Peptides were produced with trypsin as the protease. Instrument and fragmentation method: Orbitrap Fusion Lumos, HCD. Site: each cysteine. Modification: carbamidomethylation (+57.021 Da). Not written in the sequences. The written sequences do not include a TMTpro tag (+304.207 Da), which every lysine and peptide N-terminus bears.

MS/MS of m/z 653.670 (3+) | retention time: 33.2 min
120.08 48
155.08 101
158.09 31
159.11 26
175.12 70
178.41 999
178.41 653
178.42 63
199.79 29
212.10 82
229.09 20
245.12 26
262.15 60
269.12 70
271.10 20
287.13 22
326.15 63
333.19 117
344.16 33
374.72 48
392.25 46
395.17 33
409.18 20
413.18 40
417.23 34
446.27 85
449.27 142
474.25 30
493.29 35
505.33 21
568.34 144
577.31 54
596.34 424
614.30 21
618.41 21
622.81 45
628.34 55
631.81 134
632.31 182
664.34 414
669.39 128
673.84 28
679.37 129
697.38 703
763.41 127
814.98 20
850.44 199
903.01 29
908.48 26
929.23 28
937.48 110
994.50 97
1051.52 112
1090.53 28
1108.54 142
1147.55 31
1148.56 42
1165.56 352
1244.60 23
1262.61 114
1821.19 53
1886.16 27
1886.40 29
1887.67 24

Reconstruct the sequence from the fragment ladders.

The precursor's neutral mass is 1957.988 Da, given m/z 653.670 and charge 3+.

y series (read from the C-terminus; start 19.018, water plus a proton):
y1 175.12: +156.10 = R
y2 262.15: +87.03 = S
y3 333.19: +71.04 = A
y4 446.27: +113.08 = L/I
y5 577.31: +131.04 = M
y6 664.34: +87.03 = S
y7 763.41: +99.07 = V
y8 850.44: +87.03 = S
y9 937.48: +87.04 = S
y10 994.50: +57.02 = G
y11 1051.52: +57.02 = G
y12 1108.54: +57.02 = G
y13 1165.56: +57.02 = G
y14 1262.61: +97.05 = P
From the last y ion up to MH+: 696.39 = a stretch of undetermined residues

Stepping through the b ions from the N-terminus, beginning from a proton (1.007):
b1 392.25: +391.24 = S with the terminal +304.21
b2 449.27: +57.02 = G
b3 596.34: +147.07 = F
b4 697.38: +101.04 = T
b(n) 908.48: +211.10 = possibly N + P (order not shown)

Matched to SGFTPGGGGSSVSMIASR, 1957.985 Da calc. The mass differences alone cannot distinguish L from I.

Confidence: 0.99
Assignments: 120.08 immonium F, 155.08 PG internal, 158.09 y1-17, 175.12 y1, 212.10 PGG internal, 229.09 GGGG internal, 245.12 y2-17, 262.15 y2, 269.12 PGGG internal, 326.15 PGGGG internal, 333.19 y3, 392.25 b1, 413.18 PGGGGS internal, 446.27 y4, 449.27 b2, 568.34 a3, 577.31 y5, 596.34 b3, 622.81 y14-18^2+, 631.81 y14^2+, 632.31 y14^2+ 13C, 664.34 y6, 669.39 a4, 679.37 b4-18, 697.38 b4, 763.41 y7, 850.44 y8, 908.48 b7, 937.48 y9, 994.50 y10, 1051.52 y11, 1090.53 y12-18, 1108.54 y12, 1147.55 y13-18, 1148.56 y13-18 13C, 1165.56 y13, 1244.60 y14-18, 1262.61 y14